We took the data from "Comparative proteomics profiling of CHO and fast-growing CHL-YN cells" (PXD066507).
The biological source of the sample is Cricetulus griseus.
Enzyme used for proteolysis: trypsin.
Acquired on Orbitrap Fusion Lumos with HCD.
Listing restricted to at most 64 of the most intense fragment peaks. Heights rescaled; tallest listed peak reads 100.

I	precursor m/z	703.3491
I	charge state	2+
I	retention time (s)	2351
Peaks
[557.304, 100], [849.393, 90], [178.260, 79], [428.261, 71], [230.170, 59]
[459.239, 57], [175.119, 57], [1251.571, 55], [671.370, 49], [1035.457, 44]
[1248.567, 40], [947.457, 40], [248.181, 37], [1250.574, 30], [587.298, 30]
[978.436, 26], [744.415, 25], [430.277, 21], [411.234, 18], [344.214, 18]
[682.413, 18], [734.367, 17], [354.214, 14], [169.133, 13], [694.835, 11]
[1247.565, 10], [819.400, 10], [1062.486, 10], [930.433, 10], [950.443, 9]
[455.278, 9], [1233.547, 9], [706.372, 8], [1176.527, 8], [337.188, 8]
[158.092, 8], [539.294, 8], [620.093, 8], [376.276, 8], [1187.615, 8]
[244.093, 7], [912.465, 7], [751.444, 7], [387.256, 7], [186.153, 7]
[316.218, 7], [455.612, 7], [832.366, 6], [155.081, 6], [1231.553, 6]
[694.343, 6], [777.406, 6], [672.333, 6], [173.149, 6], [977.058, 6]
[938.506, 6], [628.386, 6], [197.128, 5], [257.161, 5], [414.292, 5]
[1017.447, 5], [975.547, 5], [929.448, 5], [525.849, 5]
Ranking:
  (tmt)-NDQFDEGPVR [high, 99%]
Chemical formula: C57[13C]4H93N16[15N]O21 | Calculated monoisotopic mass: 1404.6836 Da | Backbone bonds with an ion: 8 of 9 | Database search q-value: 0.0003 | From protein: Phosphatidylinositol glycan anchor biosynthesis, class Q (Pigq, A0A8C2MQB2) | Species: Cricetulus griseus | Measured neutral mass: 1404.684 Da
Fragment matches: 175.119 y1 | 428.261 y4 | 557.304 y5 | 672.333 y6 | 819.400 y7 | 947.457 y8 | 1062.486 y9 | 344.214 b1 | 459.239 b2 | 587.298 b3 | 734.367 b4 | 849.393 b5 | 978.436 b6 | 1035.457 b7 | 158.092 y1-17 | 257.161 y2-17 | 354.214 y3-17 | 411.234 y4-17 | 539.294 y5-18 | 929.448 y8-18 | 930.433 y8-17 | 832.366 b5-17 | 1017.447 b7-18 | 316.218 a1 | 706.372 a4 | 950.443 a6 | 694.343 precursor-18^2 | 694.835 precursor-17^2 | 155.081 internal-GP | 169.133 internal-PV-28 | 197.128 internal-PV | 244.093 internal-DQ | 230.170 whole tag